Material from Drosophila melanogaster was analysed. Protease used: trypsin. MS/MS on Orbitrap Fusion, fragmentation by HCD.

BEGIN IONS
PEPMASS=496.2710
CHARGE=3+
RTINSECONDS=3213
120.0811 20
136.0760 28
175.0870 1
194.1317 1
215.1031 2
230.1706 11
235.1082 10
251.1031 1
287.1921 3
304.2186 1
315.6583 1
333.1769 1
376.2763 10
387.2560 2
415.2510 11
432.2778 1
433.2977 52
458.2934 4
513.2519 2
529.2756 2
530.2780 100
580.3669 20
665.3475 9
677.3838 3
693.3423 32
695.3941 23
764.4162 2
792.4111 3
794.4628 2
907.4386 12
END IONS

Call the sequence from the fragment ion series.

Precursor m/z 496.2710 at 3+ works out to 1485.791 Da neutral mass.

Reading from the C-terminal end, the y series starts at water plus a proton (19.018):
y1 376.2763: +357.2585 = K(+229.16)
y2 433.2977: +57.0214 = G
y3 580.3669: +147.0692 = F
y4 695.3941: +115.0272 = D
y5 794.4628: +99.0687 = V
How far from the last y ion to MH+? 692.34 = a gap that this step does not resolve

Start at 1.007 (a proton) and follow the b series from the N-terminus:
b1 287.1921: +286.1848 = G with the terminal +229.16
b2 415.2510: +128.0589 = Q
b3 530.2780: +115.0270 = D
b4 693.3423: +163.0643 = Y
b5 792.4111: +99.0688 = V
b6 907.4386: +115.0275 = D
Spacing between the final b ion and MH+ minus water: 561.35 = a gap that this step does not resolve

The matched peptide reads (+229.16)-GQDYVDFGK(+229.16) and has a calculated mass of 1485.787 Da.

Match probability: 99%
Ions assigned:
Imm-F	120.0811
Imm-Y	136.0760
VD internal	215.1031
cleaved tag	230.1706
b(1)	287.1921
y(1)	376.2763
a(2)	387.2560
b(2)	415.2510
y(2)	433.2977
b(3)-NH3	513.2519
b(3)	530.2780
y(3)	580.3669
a(4)	665.3475
y(4)-H2O	677.3838
b(4)	693.3423
y(4)	695.3941
a(5)	764.4162
b(5)	792.4111
y(5)	794.4628
b(6)	907.4386